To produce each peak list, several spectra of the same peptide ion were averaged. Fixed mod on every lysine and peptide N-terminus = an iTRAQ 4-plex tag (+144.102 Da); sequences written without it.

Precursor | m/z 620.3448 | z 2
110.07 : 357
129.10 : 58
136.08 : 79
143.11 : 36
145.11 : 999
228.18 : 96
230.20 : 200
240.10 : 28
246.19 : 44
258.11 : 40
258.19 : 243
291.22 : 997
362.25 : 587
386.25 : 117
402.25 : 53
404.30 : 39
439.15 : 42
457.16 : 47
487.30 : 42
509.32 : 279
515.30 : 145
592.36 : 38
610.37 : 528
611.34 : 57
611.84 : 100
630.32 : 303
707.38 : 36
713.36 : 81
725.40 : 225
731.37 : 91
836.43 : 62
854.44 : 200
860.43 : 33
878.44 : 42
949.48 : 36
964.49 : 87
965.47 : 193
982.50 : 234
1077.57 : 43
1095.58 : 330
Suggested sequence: IQEDTFAK (0.99)
Modifications: only the fixed ones | Chemical formula: C50[13C]6H90N12[15N]2O17 | Calculated monoisotopic mass: 1238.6750 Da | Order not shown by the fragments: none
Assignments: y1 291.22, y2 362.25, y3 509.32, y4 610.37, y5 725.40, y6 854.44, y7 982.50, b1 258.19, b2 386.25, b3 515.30, b4 630.32, b5 731.37, b6 878.44, b7 949.48, y4-H2O 592.36, y5-H2O 707.38, y6-H2O 836.43, y7-H2O 964.49, y7-NH3 965.47, b5-H2O 713.36, b6-H2O 860.43, a1 230.20, a3 487.30, precursor-H2O^2+ 611.34, precursor-NH3^2+ 611.84, internal QE-H2O 240.10, internal QE 258.11, intact tag 145.11

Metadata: The specimen is from Plasmodium falciparum. These are HCD spectra.